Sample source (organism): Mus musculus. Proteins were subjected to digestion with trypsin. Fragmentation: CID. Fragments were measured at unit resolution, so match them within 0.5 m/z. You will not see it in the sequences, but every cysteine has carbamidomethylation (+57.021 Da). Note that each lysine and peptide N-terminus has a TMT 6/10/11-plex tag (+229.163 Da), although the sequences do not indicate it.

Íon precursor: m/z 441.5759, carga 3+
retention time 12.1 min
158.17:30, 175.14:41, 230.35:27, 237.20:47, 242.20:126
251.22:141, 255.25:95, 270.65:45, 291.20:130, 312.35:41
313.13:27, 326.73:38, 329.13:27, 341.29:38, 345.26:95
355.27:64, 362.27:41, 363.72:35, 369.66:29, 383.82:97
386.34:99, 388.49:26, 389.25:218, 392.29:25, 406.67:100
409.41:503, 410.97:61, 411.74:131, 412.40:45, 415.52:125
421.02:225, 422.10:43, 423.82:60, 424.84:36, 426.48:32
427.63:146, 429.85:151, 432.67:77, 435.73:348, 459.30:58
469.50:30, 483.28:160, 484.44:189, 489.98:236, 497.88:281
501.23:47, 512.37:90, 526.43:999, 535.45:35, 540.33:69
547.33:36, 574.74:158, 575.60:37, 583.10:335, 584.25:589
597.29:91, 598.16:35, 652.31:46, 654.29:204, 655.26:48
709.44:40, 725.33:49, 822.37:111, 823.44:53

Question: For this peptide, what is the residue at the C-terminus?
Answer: Arginine, i.e. R.

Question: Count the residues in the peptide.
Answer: Residue count: 12.

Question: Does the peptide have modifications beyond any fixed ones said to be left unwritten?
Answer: Modifications to report: none.

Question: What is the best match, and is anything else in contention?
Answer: DRPAGGGPGGPR
How sure: 0.99
Not ruled out: none

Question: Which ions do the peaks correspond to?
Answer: b10²⁺ 526.43, precursor-H2O³⁺ 435.73, b9²⁺ 497.88, y11²⁺ 489.98, b7²⁺ 421.02, y8 654.29, y5 483.28, b11²⁺ 574.74, b2²⁺ 251.22, y10²⁺ or b7-H2O²⁺ 411.74, y5²⁺ or b2-H2O²⁺ 242.20, y10 822.37, y4 386.34, b1 345.26, y7 597.29, y6 540.33, y9 725.33, y8+i 655.26, b2 501.23, b4-NH3 652.31, y6²⁺ 270.65, y1 175.14, y7+i 598.16, y3 329.13, b6²⁺ 392.29

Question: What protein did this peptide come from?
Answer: E3 ubiquitin-protein ligase ZNRF2 (Znrf2, Q71FD5), residues 125 to 136.